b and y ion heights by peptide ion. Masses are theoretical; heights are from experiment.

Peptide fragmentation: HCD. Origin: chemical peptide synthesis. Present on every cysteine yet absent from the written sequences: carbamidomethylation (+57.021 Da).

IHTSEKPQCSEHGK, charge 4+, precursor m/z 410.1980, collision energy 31
942.4098(80) <y8>
845.3571(24) <y7>
717.2985(31) <y6>
643.7933(38) <y11++>
600.2773(32) <y10++>
557.2678(42) <y5>
535.7560(24) <y9++>
471.7085(66) <y8++>
463.2139(25) <y12+++>
341.1932(36) <y3>
314.8081(52) <y8+++>
251.1503(100) <b2>
204.1343(44) <y2>
147.1128(39) <y1>

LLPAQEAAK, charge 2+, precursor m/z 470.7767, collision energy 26
827.4622(1) <y8>
714.3781(40) <y7>
617.3253(4) <y6>
546.2882(3) <y5>
418.2296(1) <y4>
414.2347(1) <y8++>
357.6927(100) <y7++>
324.2282(1) <b3>
289.1870(1) <y3>
273.6477(1) <y5++>
227.1754(10) <b2>
218.1499(1) <y2>
147.1128(1) <y1>

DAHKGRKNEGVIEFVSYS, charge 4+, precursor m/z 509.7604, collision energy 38
840.9445(6) <b15++>
792.9045(6) <y14++>
791.4102(45) <b14++>
717.8760(86) <b13++>
653.3547(36) <b12++>
596.8127(49) <b11++>
547.2785(17) <b10++>
454.2465(4) <b8++>
452.2252(10) <b4>
398.2109(5) <b11+++>
324.1302(31) <b3>
269.1132(28) <y2>
187.0713(4) <b2>
106.0499(100) <y1>

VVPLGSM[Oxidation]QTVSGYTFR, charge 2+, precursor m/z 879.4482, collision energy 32
1559.7522(6) <y14>
1462.6995(3) <y13>
1349.6155(21) <y12>
1292.5940(5) <y11>
1205.5619(5) <y10>
1058.5265(17) <y9>
930.4680(19) <y8>
929.4761(1) <b9>
829.9140(3) <y15++>
829.4203(16) <y7>
780.3798(100) <y14++>
731.8534(5) <y13++>
730.3519(33) <y6>
700.3698(1) <b7>
675.3113(1) <y12++>
646.8006(1) <y11++>
643.3198(12) <y5>
603.2846(2) <y10++>
586.2984(3) <y4>
466.3024(1) <b5>
423.2350(8) <y3>
322.1874(4) <y2>
296.1969(4) <b3>
199.1441(7) <b2>
175.1190(6) <y1>

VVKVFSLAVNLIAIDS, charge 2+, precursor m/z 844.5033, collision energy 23
1354.8457(49) <b13>
1283.8086(54) <b12>
1170.7245(48) <b11>
1057.6405(23) <b10>
943.5975(32) <b9>
773.4920(35) <b7>
745.4091(28) <y7>
677.9265(96) <b13++>
660.4079(14) <b6>
642.4079(68) <b12++>
631.3661(15) <y6>
585.8659(100) <b11++>
573.3759(24) <b5>
529.3239(37) <b10++>
518.2820(27) <y5>
426.3075(17) <b4>
405.1980(49) <y4>
334.1609(34) <y3>
327.2391(15) <b3>
221.0768(46) <y2>
199.1441(9) <b2>
106.0499(2) <y1>

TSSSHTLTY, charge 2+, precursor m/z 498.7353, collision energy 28
895.4156(15) <y8>
815.3893(40) <b8>
808.3835(36) <y7>
721.3515(5) <y6>
714.3417(40) <b7>
634.3195(5) <y5>
601.2576(16) <b6>
500.2100(8) <b5>
497.2606(1) <y4>
448.2114(1) <y8++>
408.1983(9) <b8++>
396.2129(1) <y3>
357.6745(4) <b7++>
301.1324(2) <b6++>
283.1288(62) <y2>
276.1190(1) <b3>
189.0870(31) <b2>
182.0812(100) <y1>

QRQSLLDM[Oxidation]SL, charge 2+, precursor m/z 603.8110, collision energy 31
988.4880(18) <b8>
841.4526(100) <b7>
726.4257(50) <b6>
613.3416(49) <b5>
500.2576(14) <b4>
421.2299(24) <b7++>
219.1339(39) <y2>
132.1019(21) <y1>

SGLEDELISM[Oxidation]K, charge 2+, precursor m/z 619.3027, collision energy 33
980.4605(32) <y8>
851.4179(39) <y7>
744.3410(11) <b7>
736.3909(16) <y6>
631.2570(7) <b6>
607.3484(19) <y5>
547.2759(5) <y9++>
502.2144(8) <b5>
494.2643(31) <y4>
387.1874(14) <b4>
381.1802(100) <y3>
294.1482(21) <y2>
258.1448(56) <b3>
147.1128(29) <y1>
145.0608(16) <b2>

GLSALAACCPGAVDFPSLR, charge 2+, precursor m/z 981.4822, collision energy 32
1633.7825(14) <y15>
1520.6985(56) <y14>
1449.6614(61) <y13>
1378.6243(81) <y12>
1218.5936(43) <y11>
1058.5629(100) <y10>
904.4887(25) <y8>
833.4516(11) <y7>
744.3709(7) <b8>
734.3832(16) <y6>
619.3562(78) <y5>
584.3402(6) <b7>
529.7851(8) <y10++>
513.3031(10) <b6>
472.2878(37) <y4>
442.2660(15) <b5>
375.2350(38) <y3>
329.1819(24) <b4>
288.2030(9) <y2>
258.1448(17) <b3>
175.1190(30) <y1>
171.1128(19) <b2>

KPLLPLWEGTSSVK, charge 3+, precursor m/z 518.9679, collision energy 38
1006.5204(3) <y9>
893.4363(18) <y8>
848.5392(13) <b7>
707.3570(51) <y7>
662.4600(68) <b6>
578.3144(67) <y6>
549.3759(22) <b5>
521.2930(10) <y5>
452.3231(100) <b4>
420.2453(17) <y4>
339.2391(22) <b3>
333.2133(15) <y3>
275.1916(4) <b5++>
261.1501(2) <y5++>
246.1812(14) <y2>
226.1550(11) <b2>
147.1128(21) <y1>

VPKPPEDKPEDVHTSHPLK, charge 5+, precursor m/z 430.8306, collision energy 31
864.9312(12) <y15++>
819.4471(9) <y7>
751.8835(5) <y13++>
694.3701(6) <y12++>
682.3882(22) <y6>
652.0058(7) <y17+++>
630.3226(19) <y11++>
609.3075(100) <y16+++>
581.7962(9) <y10++>
581.3406(7) <y5>
576.9565(25) <y15+++>
517.2749(6) <y9++>
459.7614(24) <y8++>
410.2272(17) <y7++>
388.1999(4) <y10+++>
357.2496(33) <y3>
341.6978(4) <y6++>
306.8434(13) <y8+++>
260.1969(10) <y2>
197.1284(4) <b2>
179.1284(10) <y3++>
147.1128(35) <y1>